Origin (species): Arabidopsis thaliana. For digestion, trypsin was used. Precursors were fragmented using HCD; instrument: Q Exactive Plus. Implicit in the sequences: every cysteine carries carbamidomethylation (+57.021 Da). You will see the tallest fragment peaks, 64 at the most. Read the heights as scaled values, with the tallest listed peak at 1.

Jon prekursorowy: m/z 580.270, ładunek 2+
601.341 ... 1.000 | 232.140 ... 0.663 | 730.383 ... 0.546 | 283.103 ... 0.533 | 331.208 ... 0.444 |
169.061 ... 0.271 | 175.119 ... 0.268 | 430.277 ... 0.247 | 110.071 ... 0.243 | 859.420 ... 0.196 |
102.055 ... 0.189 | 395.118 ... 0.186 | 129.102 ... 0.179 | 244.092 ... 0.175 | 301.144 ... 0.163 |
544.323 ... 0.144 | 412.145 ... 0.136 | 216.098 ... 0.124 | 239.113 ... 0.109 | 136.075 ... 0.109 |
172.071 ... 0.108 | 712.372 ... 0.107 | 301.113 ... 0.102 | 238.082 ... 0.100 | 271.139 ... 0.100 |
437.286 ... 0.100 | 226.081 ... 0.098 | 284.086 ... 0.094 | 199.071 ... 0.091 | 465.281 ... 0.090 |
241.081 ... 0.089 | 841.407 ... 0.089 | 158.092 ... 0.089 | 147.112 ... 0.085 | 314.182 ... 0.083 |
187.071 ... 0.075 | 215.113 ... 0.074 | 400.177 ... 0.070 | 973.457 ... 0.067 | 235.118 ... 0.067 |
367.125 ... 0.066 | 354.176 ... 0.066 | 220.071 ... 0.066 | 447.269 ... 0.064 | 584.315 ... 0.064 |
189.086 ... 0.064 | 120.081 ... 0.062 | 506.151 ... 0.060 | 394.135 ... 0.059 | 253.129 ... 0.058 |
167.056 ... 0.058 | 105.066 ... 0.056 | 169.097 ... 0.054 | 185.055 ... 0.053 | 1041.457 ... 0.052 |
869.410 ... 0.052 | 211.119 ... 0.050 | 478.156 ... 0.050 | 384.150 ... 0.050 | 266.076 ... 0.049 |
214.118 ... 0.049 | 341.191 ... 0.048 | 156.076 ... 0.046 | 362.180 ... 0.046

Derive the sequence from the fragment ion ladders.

Neutral precursor mass: 1158.525 Da, from m/z 580.270 at charge 2+.

From the C-terminus, the y series, with water plus one proton (19.018) as its origin:
y1 175.119: +156.101 = R
y2 232.140: +57.021 = G
y3 331.208: +99.068 = V
y4 430.277: +99.069 = V
y5 544.323: +114.046 = N
y6 601.341: +57.018 = G
y7 730.383: +129.042 = E
y8 859.420: +129.037 = E
Difference between MH+ and the last y ion: 300.11 = tentatively H + Y, or N + W, order unknown

b series, reading in from the N-terminus, initial value a proton (1.007):
b(n) 187.071: +186.064 = tentatively W, or A + D, or E + G, order unknown
b(n) 301.113: +114.042 = N

Result: (186.064 Da)NEEGNVVGR, incomplete where a mass is shown.

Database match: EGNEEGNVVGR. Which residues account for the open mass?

186.064: EG, 186.064 by calculation
The peptide's calculated mass is 1158.527 Da.

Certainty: firm
What each peak is: y(1) +R 175.119, y(2) +G 232.140, y(3) +V 331.208, y(4) +V 430.277, y(5) +N 544.323, y(6) +G 601.341, y(7) +E 730.383, y(8) +E 859.420, b(2) +EG 187.071, b(3) +N 301.113, y(1)-NH3 158.092, y(2)-NH3 215.113, y(3)-NH3 314.182, y(6)-NH3 584.315, y(7)-H2O 712.372, y(8)-H2O 841.407, b(2)-H2O 169.061, b(3)-H2O 283.103, b(3)-NH3 284.086, b(4)-H2O 412.145, a(1) 102.055, internal GN 172.071, internal NV 214.118, internal NE-CO 216.098, internal NE-H2O 226.081, internal NE 244.092, internal GNV 271.139